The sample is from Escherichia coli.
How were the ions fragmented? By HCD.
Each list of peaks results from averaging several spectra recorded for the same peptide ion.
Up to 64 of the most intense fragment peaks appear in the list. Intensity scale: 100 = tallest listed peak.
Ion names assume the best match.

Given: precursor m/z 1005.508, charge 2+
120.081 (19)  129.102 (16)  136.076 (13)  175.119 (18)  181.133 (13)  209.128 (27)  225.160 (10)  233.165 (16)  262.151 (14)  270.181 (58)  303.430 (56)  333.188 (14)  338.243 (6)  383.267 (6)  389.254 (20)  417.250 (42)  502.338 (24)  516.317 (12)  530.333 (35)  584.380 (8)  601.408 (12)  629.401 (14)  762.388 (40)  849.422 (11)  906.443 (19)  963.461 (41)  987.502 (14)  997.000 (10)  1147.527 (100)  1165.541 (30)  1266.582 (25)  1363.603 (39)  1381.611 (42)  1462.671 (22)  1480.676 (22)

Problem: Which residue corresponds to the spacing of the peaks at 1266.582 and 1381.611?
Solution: A difference of 115.029 is observed; it matches aspartate (D), residue mass 115.027.

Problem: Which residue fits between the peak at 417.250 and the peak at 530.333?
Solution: That is a gap of 113.083, so it matches leucine or isoleucine (L/I) (residue mass 113.084).

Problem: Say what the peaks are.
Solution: y1 +R (175.119); y2 +S (262.151); y3 +A (333.188); y7 (762.388); y8 +S (849.422); y9 +G (906.443); y10 +G (963.461); y11 +W[Oxidation] (1165.541); y12 +T (1266.582); y13 +D (1381.611); y14 +V (1480.676); b3 +GVL (270.181); b4 +F (417.250); b5 +L (530.333); b6 +V (629.401); y11-18 (1147.527); y13-18 (1363.603); y14-18 (1462.671); a2 (129.102); a4 (389.254); a5 (502.338); a6 (601.408); parent-17^2 (997.000); imm(F) (120.081)

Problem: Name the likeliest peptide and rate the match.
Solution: GVLFLVDTW[Oxidation]GGSPFNAASR
Probability: 0.99

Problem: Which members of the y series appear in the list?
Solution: y1, y2, y3, y7, y8, y9, y10, y11, y12, y13 and y14.